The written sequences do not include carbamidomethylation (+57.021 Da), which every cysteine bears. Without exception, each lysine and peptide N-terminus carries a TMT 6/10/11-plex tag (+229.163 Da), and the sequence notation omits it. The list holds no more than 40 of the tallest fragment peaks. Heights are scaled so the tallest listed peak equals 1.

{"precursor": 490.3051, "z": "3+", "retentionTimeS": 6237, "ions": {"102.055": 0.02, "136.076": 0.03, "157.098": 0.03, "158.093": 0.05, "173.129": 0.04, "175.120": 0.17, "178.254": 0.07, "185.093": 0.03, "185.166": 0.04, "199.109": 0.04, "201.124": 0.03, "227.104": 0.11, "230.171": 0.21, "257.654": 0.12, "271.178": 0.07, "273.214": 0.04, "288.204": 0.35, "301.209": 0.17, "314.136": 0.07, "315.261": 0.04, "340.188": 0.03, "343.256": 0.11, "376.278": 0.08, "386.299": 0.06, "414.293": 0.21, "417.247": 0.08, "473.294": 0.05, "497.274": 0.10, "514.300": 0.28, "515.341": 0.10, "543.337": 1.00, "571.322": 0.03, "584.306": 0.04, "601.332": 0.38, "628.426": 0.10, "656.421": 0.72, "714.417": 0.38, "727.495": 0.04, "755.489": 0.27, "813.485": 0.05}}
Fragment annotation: imm. E at 102.055, int(SP-CO) at 157.098, y_1-NH3 at 158.093, int(IS-CO) at 173.129, y_1 at 175.120, int(SP) at 185.093, int(PE-CO) at 199.109, int(IS) at 201.124, int(PE) at 227.104, intact tag at 230.171, y_4 2+ at 257.654, y_2-NH3 at 271.178, a_1 at 273.214, y_2 at 288.204, b_1 at 301.209, int(SPE) at 314.136, int(PEI) at 340.188, a_2 at 386.299, b_2 at 414.293, y_3 at 417.247, y_4-NH3 at 497.274, y_4 at 514.300, a_3 at 515.341, b_3 at 543.337, y_5-NH3 at 584.306, y_5 at 601.332, a_4 at 628.426, b_4 at 656.421, y_6 at 714.417, a_5 at 727.495, b_5 at 755.489, y_7 at 813.485
Top candidate: AIELVISPEIR (99%)
PTMs: only the fixed ones
Elemental formula: C64[13C]4H118N15[15N]O19
Calculated mass: 1467.8864 Da
Precursor error: +4.8 ppm
Bonds covered: 10 of 10
Protein: FAD dependent oxidoreductase (Dhaf_3145, B8G1B5)
Neutral mass: 1467.893 Da

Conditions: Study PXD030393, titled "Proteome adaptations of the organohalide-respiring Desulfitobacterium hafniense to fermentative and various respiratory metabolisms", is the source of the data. The origin of the sample is Desulfitobacterium hafniense DCB-2. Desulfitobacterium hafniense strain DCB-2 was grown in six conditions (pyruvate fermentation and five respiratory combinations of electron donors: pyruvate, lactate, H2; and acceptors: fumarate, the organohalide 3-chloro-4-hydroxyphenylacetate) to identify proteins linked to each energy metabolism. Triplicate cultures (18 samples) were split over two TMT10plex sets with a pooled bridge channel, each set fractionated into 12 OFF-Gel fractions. Sample details: strain: DCB-2; material: cells; extract: OFF-Gel peptide fraction; fraction: 02. enzyme=trypsin. Acquisition details: instrument Orbitrap Fusion Lumos, fragmentation HCD.